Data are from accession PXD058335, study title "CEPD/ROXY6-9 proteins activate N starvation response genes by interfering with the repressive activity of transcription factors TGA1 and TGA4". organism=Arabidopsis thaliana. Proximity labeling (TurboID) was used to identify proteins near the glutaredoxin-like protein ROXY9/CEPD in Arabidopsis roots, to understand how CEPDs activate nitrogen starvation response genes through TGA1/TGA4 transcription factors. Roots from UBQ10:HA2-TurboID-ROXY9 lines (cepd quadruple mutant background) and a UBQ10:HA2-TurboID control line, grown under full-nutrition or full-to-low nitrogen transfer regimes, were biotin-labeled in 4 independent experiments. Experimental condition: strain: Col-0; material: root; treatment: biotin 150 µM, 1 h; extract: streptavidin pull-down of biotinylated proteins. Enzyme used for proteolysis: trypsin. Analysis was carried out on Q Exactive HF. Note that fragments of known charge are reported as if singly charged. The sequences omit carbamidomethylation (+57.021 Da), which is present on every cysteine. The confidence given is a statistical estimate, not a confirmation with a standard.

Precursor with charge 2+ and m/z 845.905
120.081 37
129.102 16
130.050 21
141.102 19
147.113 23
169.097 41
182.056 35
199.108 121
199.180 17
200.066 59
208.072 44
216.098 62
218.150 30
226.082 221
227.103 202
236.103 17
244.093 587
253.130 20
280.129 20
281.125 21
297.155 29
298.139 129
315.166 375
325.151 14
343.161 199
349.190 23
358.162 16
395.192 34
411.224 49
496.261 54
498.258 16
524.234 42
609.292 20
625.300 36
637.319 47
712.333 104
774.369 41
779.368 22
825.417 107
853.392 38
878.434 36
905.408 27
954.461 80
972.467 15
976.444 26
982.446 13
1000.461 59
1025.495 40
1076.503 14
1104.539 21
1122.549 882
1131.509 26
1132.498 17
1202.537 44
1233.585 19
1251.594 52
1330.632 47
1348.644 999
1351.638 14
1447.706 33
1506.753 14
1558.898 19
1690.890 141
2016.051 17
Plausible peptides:
1. (fo)-TNVPEPAELSEFMAK - likely
2. T(fo)NVPEPAELSEFMAK - unlikely
Positional isomers that this scan does not fully resolve.
Identified fragments (first sequence): y1 at 147.113 | y2 at 218.150 | y3 at 349.190 | y4 at 496.261 | y5 at 625.300 | y6 at 712.333 | y7 at 825.417 | y8 at 954.461 | y9 at 1025.495 | y10 at 1122.549 | y11 at 1251.594 | y12 at 1348.644 | y13 at 1447.706 | b1 at 130.050 | b2 at 244.093 | b3 at 343.161 | y1-H2O at 129.102 | y10-H2O at 1104.539 | y11-H2O at 1233.585 | y12-H2O at 1330.632 | b2-H2O at 226.082 | b3-H2O at 325.151 | a2 at 216.098 | a3 at 315.166 | int. PA-CO at 141.102 | int. PA at 169.097 | int. PE-CO at 199.108 | int. PE at 227.103 | int. EPA-H2O at 280.129 | int. EPA at 298.139 | int. PEPA at 395.192 | int. PAEL at 411.224 | int. PAELS at 498.258 | int. PEPAE at 524.234 | int. PEPAEL at 637.319 | immonium F at 120.081